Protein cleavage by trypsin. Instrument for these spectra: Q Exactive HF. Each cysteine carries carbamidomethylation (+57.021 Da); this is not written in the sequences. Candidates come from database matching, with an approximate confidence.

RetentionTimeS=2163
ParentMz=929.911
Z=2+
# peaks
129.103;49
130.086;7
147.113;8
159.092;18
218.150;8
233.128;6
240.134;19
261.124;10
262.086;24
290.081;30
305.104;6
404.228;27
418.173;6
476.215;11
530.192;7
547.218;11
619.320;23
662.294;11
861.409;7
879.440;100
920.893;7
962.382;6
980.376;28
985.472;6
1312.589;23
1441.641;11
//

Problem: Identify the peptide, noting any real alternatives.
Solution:
- CEKESSCVPYSQWAK (0.99)

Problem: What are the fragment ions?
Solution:
879.440 → y7
129.103 → y1-H2O
290.081 → b2
980.376 → b8
404.228 → y3
262.086 → a2
619.320 → y5
1312.589 → y11
159.092 → immonium W
662.294 → int(PYSQW)
476.215 → int(PYSQ)
1441.641 → y12
547.218 → b4
261.124 → int(PY)
218.150 → y2
147.113 → y1
530.192 → b4-NH3
130.086 → y1-NH3
418.173 → b3
233.128 → int(PY-CO)

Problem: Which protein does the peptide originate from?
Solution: Putative spermidine/putrescine transport system substrate-binding protein (SAMN04488557_2572, A0A1I7NL44, Hyphomicrobium facile), residues 362 to 376.

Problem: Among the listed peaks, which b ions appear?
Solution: b2, b3, b4 and b8.

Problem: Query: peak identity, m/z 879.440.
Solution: The m/z 879.440 peak is y7, meaning the last 7 residues (PYSQWAK), charge 1+.